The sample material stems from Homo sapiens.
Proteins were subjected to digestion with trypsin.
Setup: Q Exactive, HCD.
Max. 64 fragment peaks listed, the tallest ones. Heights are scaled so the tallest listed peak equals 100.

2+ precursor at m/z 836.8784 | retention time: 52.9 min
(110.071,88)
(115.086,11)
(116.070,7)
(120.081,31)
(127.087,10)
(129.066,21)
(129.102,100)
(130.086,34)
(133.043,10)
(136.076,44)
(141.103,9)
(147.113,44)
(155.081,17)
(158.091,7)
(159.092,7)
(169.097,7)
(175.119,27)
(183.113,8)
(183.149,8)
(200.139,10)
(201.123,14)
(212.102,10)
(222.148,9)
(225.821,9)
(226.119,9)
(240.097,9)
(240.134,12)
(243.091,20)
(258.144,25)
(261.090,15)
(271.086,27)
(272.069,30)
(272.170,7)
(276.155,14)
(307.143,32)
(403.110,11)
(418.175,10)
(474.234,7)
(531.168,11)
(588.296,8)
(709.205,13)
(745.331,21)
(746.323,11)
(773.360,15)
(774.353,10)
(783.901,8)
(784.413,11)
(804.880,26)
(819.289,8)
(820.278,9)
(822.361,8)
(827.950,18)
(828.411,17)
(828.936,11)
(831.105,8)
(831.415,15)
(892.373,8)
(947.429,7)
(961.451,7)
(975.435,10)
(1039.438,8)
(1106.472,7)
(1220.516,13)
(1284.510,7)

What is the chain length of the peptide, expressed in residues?
13 amino acid residues.

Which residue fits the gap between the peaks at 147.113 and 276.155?
The gap amounts to 129.042; the matching residue is glutamate (E) at residue mass 129.043.

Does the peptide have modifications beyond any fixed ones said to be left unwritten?
Yes, record oxidation on M7.

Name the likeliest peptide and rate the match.
MDRNVEM(ox)FMNIEK (high)

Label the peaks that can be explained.
120.081 = immonium F, 129.102 = y1-H2O, 130.086 = y1-NH3, 147.113 = y1, 258.144 = y2-H2O, 276.155 = y2, 745.331 = b6, 804.880 = prec-CH4SO++, 892.373 = b7, 975.435 = b8-CH4SO, 1039.438 = b8, 1106.472 = b9-CH4SO, 1220.516 = b10-CH4SO, 1284.510 = b10